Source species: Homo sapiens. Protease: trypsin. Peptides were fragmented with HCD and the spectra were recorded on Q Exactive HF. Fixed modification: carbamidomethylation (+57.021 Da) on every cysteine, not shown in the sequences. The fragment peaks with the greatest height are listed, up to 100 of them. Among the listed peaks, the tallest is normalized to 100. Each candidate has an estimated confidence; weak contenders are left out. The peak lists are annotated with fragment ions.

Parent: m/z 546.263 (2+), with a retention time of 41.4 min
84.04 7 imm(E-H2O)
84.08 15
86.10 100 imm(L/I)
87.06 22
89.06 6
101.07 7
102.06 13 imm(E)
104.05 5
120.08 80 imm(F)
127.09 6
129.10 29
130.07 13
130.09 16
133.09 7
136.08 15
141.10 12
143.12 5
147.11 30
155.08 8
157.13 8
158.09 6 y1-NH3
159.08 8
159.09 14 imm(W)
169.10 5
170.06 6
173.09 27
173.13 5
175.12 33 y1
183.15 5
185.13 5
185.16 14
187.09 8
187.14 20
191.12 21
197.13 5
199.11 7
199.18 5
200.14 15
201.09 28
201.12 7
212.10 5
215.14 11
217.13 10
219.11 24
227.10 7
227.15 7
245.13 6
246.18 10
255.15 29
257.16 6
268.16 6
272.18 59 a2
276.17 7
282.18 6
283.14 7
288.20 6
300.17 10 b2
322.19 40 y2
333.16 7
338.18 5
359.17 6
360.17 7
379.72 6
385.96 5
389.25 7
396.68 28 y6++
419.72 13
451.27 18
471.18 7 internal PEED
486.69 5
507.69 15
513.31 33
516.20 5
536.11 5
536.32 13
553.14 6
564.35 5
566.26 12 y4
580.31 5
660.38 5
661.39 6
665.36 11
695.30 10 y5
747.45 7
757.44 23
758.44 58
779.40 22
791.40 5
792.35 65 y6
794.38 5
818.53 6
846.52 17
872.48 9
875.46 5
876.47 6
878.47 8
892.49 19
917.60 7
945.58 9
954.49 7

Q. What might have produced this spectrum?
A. WLPEEDFR - very high
Probably mixed in: AELNEFLTR, 2+, precursor 546.79. Ions: b2 201.09, y2 276.17, y3 389.25, y4 536.32, y5 665.36, y6 779.40, y7 892.49